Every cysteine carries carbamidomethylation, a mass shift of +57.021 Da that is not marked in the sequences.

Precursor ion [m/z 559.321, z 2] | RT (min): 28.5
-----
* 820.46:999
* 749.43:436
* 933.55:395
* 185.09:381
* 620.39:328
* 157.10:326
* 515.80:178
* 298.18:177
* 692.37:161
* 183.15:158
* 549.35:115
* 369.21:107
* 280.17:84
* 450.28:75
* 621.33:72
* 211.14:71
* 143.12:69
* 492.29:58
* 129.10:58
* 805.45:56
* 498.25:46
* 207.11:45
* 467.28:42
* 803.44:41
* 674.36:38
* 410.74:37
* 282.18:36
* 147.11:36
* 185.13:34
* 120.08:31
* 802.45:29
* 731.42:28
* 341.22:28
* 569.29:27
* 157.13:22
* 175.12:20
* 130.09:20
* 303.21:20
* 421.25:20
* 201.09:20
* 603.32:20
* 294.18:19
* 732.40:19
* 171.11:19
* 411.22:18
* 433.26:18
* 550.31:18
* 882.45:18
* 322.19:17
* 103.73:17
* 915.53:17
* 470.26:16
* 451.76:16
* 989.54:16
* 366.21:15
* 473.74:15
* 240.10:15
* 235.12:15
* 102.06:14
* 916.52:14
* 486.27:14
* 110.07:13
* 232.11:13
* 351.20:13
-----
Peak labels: 102.06 imm. E, 120.08 imm. F, 129.10 y1-H2O, 130.09 y1-NH3, 143.12 int. AV-CO, 147.11 y1, 157.10 a2, 157.13 int. IA-CO, 171.11 int. AV, 183.15 int. PI-CO, 185.09 b2, 185.13 int. IA, 201.09 int. AE, 211.14 int. PI, 280.17 b3-H2O, 282.18 int. PIA, 298.18 b3, 303.21 y2, 341.22 a4, 351.20 b4-H2O, 366.21 y6-H2O(2+), 369.21 b4, 410.74 y7(2+), 411.22 int. PIAE, 433.26 y3-NH3, 450.28 y3, 467.28 y8(2+), 470.26 a5, 486.27 b9(2+), 498.25 b5, 515.80 y9(2+), 549.35 y4, 550.31 precursor-H2O(2+), 569.29 b6, 620.39 y5, 731.42 y6-H2O, 732.40 y6-NH3, 749.43 y6, 802.45 y7-H2O, 803.44 y7-NH3, 820.46 y7, 915.53 y8-H2O, 916.52 y8-NH3, 933.55 y8
Candidate: SPIAEAVFRK (firm)
Mods: none | Molecular formula: C51H84N14O14 | Calculated monoisotopic mass: 1116.6291 Da | Bonds covered: 9 of 9 | Protein: Low molecular weight phosphotyrosine protein phosphatase (ACP1, P24666) | Measured neutral mass: 1116.627 Da | Residues whose order the peaks leave open: none

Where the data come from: Sample from Homo sapiens. Sample conditions: material: right atrium biopsy; clinical group: mitral valve regurgitation; fraction: 2. Cleaved with trypsin. These are HCD spectra acquired on Q Exactive.